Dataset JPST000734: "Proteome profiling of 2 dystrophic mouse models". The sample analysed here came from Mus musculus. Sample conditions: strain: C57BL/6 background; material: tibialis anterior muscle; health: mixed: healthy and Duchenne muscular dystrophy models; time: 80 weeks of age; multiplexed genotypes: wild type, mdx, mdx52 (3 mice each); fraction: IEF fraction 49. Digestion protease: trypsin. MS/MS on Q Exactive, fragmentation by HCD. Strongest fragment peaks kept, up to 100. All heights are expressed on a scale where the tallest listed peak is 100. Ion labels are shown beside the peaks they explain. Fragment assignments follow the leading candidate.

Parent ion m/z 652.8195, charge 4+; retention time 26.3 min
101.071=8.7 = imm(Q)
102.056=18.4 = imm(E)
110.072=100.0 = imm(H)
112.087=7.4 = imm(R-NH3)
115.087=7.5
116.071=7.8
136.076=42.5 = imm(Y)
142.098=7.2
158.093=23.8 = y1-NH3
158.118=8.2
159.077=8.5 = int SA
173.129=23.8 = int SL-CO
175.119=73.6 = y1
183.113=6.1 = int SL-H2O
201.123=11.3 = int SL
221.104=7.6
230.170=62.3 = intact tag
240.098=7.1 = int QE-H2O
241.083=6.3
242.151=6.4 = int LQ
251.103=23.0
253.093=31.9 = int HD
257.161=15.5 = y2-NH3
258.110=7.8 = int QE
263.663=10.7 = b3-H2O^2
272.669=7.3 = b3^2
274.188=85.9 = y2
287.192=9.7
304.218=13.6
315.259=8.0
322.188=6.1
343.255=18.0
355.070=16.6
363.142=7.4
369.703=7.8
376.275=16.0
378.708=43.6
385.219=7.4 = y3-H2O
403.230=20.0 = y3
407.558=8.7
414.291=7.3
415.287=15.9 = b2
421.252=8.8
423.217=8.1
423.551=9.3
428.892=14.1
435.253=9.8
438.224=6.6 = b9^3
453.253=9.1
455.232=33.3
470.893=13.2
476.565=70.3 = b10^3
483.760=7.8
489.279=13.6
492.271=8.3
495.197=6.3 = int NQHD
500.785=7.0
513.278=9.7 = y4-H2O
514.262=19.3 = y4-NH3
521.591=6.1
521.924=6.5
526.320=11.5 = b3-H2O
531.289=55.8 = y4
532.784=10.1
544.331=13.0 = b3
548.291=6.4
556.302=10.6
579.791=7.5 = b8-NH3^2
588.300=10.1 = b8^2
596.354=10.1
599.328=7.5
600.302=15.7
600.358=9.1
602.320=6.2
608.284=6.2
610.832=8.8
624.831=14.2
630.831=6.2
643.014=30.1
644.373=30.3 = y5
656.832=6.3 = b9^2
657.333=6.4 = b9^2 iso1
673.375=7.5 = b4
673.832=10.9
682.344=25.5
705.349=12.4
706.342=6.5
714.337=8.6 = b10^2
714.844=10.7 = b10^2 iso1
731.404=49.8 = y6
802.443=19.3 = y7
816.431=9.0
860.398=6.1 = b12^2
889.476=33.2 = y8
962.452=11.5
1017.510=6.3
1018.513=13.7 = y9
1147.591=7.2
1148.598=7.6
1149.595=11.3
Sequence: GK[TMT6plex]EEM[Oxidation]LNQHDYESASLQEVR
Estimated probability: 98%
Formula: C106[13C]4H175N30[15N]O40S; Calculated monoisotopic mass: 2607.2438 Da; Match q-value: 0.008; Protein match: Alpha-actinin-3 (Actn3, O88990); Measured neutral mass: 2607.249 Da; Order taken from the database: G1-K2, M5-Q8